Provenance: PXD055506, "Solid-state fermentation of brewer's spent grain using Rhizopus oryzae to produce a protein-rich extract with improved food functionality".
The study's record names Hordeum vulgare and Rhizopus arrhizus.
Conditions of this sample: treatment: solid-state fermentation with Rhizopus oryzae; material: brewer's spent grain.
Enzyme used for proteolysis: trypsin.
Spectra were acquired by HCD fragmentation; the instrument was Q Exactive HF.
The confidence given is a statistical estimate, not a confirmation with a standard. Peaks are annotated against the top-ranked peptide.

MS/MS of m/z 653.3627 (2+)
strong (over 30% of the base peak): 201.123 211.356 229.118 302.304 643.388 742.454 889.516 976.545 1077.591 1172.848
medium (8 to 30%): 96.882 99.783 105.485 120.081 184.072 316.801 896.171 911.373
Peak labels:
m/z 120.081: imm F
m/z 201.123: a_2
m/z 229.118: b_2
m/z 643.388: y_5
m/z 742.454: y_6
m/z 889.516: y_7
m/z 976.545: y_8
m/z 1077.591: y_9
Best match: DITSFVQNLLR
Confidence: high, 99%
Modified residues: none; Calculated mass: 1304.7089 Da; Error: +1.5 ppm; Backbone bonds with an ion: 5 of 10